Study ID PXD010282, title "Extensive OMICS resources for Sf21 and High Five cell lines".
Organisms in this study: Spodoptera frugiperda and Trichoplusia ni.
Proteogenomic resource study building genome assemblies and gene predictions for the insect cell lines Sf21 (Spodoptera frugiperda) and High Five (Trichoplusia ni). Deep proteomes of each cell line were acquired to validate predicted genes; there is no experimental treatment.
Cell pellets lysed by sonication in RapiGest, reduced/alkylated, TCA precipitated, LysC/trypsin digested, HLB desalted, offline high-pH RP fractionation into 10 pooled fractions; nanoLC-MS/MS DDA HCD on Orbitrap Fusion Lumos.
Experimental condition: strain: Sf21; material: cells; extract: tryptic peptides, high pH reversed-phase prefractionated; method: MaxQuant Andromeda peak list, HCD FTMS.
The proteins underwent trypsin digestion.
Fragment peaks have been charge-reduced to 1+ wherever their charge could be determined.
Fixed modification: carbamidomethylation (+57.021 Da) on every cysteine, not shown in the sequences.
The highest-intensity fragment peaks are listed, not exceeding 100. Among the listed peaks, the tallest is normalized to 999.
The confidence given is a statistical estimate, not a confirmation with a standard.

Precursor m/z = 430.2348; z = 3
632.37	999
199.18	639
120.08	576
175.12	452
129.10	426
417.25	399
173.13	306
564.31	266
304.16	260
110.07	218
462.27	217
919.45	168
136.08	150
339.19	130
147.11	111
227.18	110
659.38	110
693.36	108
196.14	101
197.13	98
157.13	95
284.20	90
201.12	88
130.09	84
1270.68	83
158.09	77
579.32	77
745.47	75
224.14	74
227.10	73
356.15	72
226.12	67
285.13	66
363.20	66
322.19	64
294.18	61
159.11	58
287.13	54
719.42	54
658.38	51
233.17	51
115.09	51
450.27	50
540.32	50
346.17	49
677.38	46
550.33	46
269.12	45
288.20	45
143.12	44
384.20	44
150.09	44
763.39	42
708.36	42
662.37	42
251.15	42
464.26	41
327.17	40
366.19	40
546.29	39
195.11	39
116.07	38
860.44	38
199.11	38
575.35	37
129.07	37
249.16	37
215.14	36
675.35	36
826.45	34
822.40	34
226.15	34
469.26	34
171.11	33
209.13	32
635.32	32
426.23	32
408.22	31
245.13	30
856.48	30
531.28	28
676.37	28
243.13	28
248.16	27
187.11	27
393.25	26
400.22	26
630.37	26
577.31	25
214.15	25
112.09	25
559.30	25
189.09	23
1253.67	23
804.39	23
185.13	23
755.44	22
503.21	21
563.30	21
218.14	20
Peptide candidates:
  QIKPEEFIER | 99%
Modifications: none | Chemical formula: C58H93N15O18 | Error: +0.2 ppm | Backbone bonds with an ion: 7 of 9 | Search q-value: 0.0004 | Residues whose order the peaks leave open: Q1-K3
Peaks accounted for: {"112.09": "imm(R-NH3)", "120.08": "imm(F)", "158.09": "y1-NH3", "175.12": "y1", "209.13": "y3²⁺", "214.15": "a2", "224.14": "b2-H2O", "287.13": "y2-NH3", "304.16": "y2", "356.15": "internal-PEE", "363.20": "b6²⁺", "400.22": "y3-NH3", "417.25": "y3", "450.27": "b4-NH3", "503.21": "internal-PEEF", "564.31": "y4", "579.32": "b5-NH3", "675.35": "y5-H2O", "693.36": "y5", "708.36": "b6-NH3", "804.39": "y6-H2O", "822.40": "y6", "919.45": "y7"}